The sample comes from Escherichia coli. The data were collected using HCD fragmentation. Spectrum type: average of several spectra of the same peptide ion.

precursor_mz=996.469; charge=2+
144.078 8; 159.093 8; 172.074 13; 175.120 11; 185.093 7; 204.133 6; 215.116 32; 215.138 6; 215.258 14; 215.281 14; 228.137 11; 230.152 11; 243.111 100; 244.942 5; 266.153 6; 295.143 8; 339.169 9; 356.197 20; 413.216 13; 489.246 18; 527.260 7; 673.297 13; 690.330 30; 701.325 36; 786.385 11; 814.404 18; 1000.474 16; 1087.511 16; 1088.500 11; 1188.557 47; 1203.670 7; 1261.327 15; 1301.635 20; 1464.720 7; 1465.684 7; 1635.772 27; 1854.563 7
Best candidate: [Carboxymethyl]-NAIGNYITSGELPDENAR
Confidence: very high, 99%
Competing matches: none in contention
PTMs: carboxymethylation on the N-terminus; Calculated monoisotopic mass: 1990.9232 Da; Explained intensity: 50%; Source protein: AMP nucleosidase (amn, P0AE12); Position in protein: 30-47; Order taken from the database: N1-I3, G4-N5, G10-E11, P13-D14, E15-A17
Annotated peaks:
144.078 8 int GN-CO; 159.093 8 none; 172.074 13 int GN; 175.120 11 y1; 185.093 7 none; 204.133 6 none; 215.116 32 none; 215.138 6 int IT; 215.258 14 none; 215.281 14 none; 228.137 11 none; 230.152 11 none; 243.111 100 none; 244.942 5 none; 266.153 6 none; 295.143 8 none; 339.169 9 b3-H2O; 356.197 20 int AIGN; 413.216 13 none; 489.246 18 y4; 527.260 7 none; 673.297 13 b6-H2O; 690.330 30 none; 701.325 36 y6; 786.385 11 b7-H2O; 814.404 18 y7; 1000.474 16 y9; 1087.511 16 y10; 1088.500 11 y10+i; 1188.557 47 y11; 1203.670 7 none; 1261.327 15 none; 1301.635 20 y12; 1464.720 7 y13; 1465.684 7 none; 1635.772 27 y15; 1854.563 7 none